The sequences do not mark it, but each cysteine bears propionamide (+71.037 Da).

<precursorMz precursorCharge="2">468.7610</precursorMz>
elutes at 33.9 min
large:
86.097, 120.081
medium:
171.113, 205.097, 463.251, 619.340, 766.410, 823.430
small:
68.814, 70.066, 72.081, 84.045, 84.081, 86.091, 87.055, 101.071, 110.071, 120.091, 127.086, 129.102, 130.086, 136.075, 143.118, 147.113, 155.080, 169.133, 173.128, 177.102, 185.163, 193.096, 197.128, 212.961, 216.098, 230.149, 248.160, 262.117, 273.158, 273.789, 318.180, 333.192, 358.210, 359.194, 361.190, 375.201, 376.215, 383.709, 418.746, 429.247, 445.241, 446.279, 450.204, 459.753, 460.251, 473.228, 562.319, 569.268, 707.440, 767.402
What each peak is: 147.113 [y1], 248.160 [y2], 376.215 [y3], 463.251 [y4], 562.319 [y5], 619.340 [y6], 766.410 [y7], 383.709 [y7²⁺], 823.430 [y8], 171.113 [b2], 318.180 [b3], 375.201 [b4], 129.102 [y1-H2O], 130.086 [y1-NH3], 230.149 [y2-H2O], 358.210 [y3-H2O], 359.194 [y3-NH3], 445.241 [y4-H2O], 143.118 [a2], 459.753 [parent-H2O²⁺], 460.251 [parent-NH3²⁺], 177.102 [int(GF-CO)], 205.097 [int(GF)], 216.098 [int(SQ)], 262.117 [int(GFG)], 361.190 [int(GFGV)], 72.081 [immonium V], 84.045 [immonium Q-NH3], 84.081 [immonium K-NH3], 86.097 [immonium L/I], 101.071 [immonium Q], 120.081 [immonium F]
What it could be: {"LGFGVSQTK": 0.99}
Molecular formula: C42H69N11O13; Monoisotopic mass: 935.5076 Da; Bonds covered: 8 of 8; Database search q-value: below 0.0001; Protein: N-acetylneuraminate lyase (NPL, Q29RY9)

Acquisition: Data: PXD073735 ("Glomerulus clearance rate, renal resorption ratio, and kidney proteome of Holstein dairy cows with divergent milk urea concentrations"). Sample species: Bos taurus. The sample: strain: German Holstein; material: kidney cortex and medulla; medium: total mixed ration, 15% crude protein. For digestion, trypsin was used. The experiment used Q Exactive HF as its mass spectrometer.